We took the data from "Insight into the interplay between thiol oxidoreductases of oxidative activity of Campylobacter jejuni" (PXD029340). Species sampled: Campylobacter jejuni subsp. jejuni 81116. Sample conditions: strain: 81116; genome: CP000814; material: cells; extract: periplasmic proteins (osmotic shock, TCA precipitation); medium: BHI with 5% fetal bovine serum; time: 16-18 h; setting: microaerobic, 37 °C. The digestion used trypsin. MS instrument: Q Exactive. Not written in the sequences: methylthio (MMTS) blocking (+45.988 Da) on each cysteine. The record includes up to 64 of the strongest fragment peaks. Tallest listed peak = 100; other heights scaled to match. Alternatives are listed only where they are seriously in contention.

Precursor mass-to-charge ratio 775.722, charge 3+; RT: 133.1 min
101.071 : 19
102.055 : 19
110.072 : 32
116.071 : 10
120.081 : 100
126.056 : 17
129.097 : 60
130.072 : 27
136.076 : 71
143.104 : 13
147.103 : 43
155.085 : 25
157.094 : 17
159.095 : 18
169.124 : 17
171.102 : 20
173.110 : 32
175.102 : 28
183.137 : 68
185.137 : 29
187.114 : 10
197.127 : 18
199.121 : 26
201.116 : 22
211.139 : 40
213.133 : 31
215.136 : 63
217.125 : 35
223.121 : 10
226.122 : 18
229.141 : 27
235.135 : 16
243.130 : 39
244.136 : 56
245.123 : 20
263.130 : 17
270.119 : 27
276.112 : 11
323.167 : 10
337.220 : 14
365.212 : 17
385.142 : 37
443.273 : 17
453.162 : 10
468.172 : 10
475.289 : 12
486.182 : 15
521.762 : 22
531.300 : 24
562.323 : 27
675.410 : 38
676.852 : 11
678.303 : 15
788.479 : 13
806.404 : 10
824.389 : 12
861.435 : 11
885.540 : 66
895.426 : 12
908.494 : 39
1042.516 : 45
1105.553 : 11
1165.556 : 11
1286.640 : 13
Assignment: ELLSSYDFPGDDTPIISGSALK
Probability: 90%
Also possible: nothing close
PTMs: none
Theoretical neutral mass: 2324.1424 Da
Bond coverage: 6 of 21
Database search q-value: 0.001
Taxon: Campylobacter jejuni
Observed mass: 2324.144 Da
Order not fixed by the main ion series: E1-L2, L3-T13, G18-K22
Fragment ions:
475.29 → y5
562.32 → y6
675.41 → y7
788.48 → y8
885.54 → y9
443.27 → y9++
243.13 → b2
229.14 → y5-H2O++
676.85 → y14-H2O++
102.06 → a1
215.14 → a2
453.16 → SSYD internal
486.18 → PGDDT internal
120.08 → immonium F
136.08 → immonium Y